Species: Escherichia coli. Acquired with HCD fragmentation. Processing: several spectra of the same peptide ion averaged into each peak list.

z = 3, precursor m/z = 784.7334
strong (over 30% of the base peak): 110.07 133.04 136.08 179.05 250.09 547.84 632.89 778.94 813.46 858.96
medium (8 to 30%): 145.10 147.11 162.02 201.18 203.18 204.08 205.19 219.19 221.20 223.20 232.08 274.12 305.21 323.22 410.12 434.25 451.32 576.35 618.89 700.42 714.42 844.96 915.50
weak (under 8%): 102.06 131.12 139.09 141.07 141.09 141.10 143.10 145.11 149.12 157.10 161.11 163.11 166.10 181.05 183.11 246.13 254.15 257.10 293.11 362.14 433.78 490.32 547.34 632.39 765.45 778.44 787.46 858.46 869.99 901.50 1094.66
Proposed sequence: [iTRAQ8plex]-EK[iTRAQ8plex]LDGLYEC[Carbamidomethyl]ILC[Carbamidomethyl]AC[Carbamidomethyl]
Confidence in the match: secure
Mods: an iTRAQ 8-plex tag on the N-terminus, an iTRAQ 8-plex tag on K2, carbamidomethylation on C9, carbamidomethylation on C12 and carbamidomethylation on C14
Intensity explained: 55%
Order not fixed by the main ion series: none
Matched peaks:
102.06	imm. E
133.04	imm. C(cam)
136.08	imm. Y
179.05	y1
232.08	y2-H2O
246.13	internal C[Carbamidomethyl]I-CO
250.09	y2
274.12	internal C[Carbamidomethyl]I
293.11	internal YE
305.21	tag ion
410.12	y3
433.78	b2(2+)
434.25	b1
490.32	b3(2+)
547.84	b4(2+)
576.35	b5(2+)
632.89	b6(2+)
714.42	b7(2+)
778.94	b8(2+)
858.96	b9(2+)
915.50	b10(2+)
1094.66	b4